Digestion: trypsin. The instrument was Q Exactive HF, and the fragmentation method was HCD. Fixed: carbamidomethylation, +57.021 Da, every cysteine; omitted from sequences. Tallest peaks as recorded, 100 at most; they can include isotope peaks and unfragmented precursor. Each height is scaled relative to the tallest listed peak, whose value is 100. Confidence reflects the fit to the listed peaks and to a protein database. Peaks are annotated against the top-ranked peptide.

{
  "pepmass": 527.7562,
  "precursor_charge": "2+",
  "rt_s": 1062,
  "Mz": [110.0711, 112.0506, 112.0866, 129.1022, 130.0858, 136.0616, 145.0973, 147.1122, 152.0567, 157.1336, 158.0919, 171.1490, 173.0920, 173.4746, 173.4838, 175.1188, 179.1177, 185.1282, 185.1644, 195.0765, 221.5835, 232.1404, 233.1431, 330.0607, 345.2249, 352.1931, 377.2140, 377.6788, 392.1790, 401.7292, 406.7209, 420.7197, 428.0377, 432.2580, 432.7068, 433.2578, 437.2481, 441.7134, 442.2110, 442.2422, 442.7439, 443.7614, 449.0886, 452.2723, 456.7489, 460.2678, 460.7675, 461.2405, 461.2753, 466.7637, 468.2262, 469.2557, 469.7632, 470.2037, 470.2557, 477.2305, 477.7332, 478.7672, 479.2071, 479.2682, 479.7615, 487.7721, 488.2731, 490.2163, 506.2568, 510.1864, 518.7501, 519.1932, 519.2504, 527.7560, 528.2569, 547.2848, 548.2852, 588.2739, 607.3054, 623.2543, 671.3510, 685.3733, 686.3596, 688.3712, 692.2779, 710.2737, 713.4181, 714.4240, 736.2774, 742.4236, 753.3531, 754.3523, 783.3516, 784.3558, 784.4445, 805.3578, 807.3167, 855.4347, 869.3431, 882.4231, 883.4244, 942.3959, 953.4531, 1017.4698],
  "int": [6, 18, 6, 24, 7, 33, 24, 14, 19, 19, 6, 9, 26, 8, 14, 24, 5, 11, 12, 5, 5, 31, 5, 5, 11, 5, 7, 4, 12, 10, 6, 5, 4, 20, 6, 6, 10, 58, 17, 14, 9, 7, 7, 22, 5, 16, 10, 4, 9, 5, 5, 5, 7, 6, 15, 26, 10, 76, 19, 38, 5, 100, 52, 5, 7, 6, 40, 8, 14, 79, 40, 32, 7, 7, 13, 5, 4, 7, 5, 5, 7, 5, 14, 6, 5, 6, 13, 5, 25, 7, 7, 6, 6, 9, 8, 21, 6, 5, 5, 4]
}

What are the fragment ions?
Imm-R-NH3 (112.0866); y1-NH3 (158.0919); y1 (175.1188); y2 (232.1404); y2 M+1 (233.1431); y3 (345.2249); y6²⁺ (352.1931); y7²⁺ (401.7292); y4 (432.2580); y4 M+1 (433.2578); y8²⁺ (437.2481); AVRD internal (442.2422); precursor-H3PO4²⁺ (478.7672); precursor-H3PO4²⁺ M+1 (479.2682); b4-H2O (490.2163); precursor-H2O²⁺ (518.7501); precursor-H2O²⁺ M+1 (519.2504); precursor²⁺ (527.7560); precursor²⁺ M+1 (528.2569); y5 (547.2848); y5 M+1 (548.2852); b5 (623.2543); y6-H2O (685.3733); y6-NH3 (686.3596); b6-H2O (692.2779); y7-H2O (784.4445); b7-H2O (805.3578)

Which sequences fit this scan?
T(+79.97)AVRDSLGR
Reliability: 98%

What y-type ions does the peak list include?
y1, y2, y3, y4, y5, y6, y7 and y8.